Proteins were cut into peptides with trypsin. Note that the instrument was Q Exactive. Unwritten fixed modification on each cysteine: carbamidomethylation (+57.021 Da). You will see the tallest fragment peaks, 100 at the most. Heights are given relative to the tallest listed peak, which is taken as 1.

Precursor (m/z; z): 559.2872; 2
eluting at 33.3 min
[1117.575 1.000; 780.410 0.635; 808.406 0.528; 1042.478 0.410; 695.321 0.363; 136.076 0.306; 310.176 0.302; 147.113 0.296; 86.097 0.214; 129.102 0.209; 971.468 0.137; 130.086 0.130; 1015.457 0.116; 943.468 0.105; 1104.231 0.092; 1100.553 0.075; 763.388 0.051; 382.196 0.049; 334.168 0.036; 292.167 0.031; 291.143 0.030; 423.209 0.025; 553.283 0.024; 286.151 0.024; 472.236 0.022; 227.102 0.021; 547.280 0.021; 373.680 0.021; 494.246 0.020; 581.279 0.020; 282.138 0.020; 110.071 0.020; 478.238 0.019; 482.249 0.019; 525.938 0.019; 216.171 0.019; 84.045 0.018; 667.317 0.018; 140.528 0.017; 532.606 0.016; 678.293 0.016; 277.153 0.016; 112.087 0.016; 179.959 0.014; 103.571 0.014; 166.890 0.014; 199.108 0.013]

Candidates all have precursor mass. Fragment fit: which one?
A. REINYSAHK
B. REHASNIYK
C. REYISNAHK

Option B, REHASNIYK. For the b and y ions, the match counts are 5 for A, 10 for B and 5 for C.

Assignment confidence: 0.90
Ion assignments: 1117.575 -> parent, 780.410 -> a7, 808.406 -> b7, 695.321 -> b6, 136.076 -> imm. Y, 310.176 -> y2, 147.113 -> y1, 86.097 -> imm. L/I, 129.102 -> y1-H2O, 971.468 -> b8, 130.086 -> y1-NH3, 943.468 -> y8-H2O, 292.167 -> y2-H2O, 291.143 -> b5++, 423.209 -> b3, 553.283 -> a5, 286.151 -> b2, 472.236 -> y8-H2O++, 494.246 -> b4, 581.279 -> b5, 282.138 -> b5-H2O++, 110.071 -> imm. H, 84.045 -> imm. E-H2O, 678.293 -> b6-NH3, 277.153 -> IY internal, 112.087 -> imm. R-NH3